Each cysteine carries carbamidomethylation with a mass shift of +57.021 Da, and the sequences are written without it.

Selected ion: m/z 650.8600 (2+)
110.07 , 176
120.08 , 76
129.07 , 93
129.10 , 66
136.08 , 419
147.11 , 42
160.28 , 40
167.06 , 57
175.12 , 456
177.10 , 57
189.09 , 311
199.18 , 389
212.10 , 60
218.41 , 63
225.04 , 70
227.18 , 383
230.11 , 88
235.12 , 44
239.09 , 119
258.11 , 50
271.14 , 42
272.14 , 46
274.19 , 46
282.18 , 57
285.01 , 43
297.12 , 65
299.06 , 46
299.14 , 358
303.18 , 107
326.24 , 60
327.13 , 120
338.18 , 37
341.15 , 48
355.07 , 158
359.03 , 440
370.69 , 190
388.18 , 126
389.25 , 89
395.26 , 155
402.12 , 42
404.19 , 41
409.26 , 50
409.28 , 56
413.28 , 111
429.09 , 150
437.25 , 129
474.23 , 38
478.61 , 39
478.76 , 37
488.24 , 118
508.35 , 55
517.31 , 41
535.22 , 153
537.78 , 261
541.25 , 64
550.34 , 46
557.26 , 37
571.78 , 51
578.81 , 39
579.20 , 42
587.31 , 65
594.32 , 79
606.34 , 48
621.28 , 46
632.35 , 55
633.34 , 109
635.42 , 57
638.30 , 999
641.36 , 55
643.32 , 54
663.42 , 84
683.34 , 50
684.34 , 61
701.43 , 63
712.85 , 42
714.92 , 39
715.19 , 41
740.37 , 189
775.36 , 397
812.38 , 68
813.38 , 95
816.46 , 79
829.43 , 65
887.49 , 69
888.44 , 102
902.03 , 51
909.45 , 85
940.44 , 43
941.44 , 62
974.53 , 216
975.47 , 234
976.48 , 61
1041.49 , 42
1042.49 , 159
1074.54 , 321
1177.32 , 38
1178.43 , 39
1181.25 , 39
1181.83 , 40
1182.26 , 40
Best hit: IIVSLHPHNDR, 99%
PTMs: none; Calculated monoisotopic mass: 1299.7048 Da; Precursor mass error: +0.5 ppm; Explained intensity: 44%; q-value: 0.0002; Source protein: 2-isopropylmalate synthase (A0A0F7SIS5); Location: 274-284; Organism: Phaffia rhodozyma
Ion assignments: 638.30 (y5), 175.12 (y1), 775.36 (y6), 199.18 (a2), 227.18 (b2), 1074.54 (y9), 537.78 (y9^2+), 975.47 (y8), 110.07 (immonium H), 395.26 (b4-18), 437.25 (internal VSLH), 388.18 (y6^2+), 488.24 (y8^2+), 413.28 (b4), 888.44 (y7), 663.42 (b6), 594.32 (y10^2+), 541.25 (y4), 326.24 (b3), 635.42 (a6), 508.35 (b5-18), 272.14 (y2-18), 621.28 (y5-17), 235.12 (internal HP), 404.19 (y3), 338.18 (internal SLH)

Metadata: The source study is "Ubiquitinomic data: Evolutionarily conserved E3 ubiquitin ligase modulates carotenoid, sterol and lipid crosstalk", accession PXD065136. The sample was prepared from Phaffia rhodozyma. Experimental condition: strain: CBS 6938; genotype: wild type; material: cells; time: 12 h culture; extract: K-ε-GG ubiquitin remnant peptide enrichment. Enzyme: trypsin. Acquired on Q Exactive HF-X with HCD.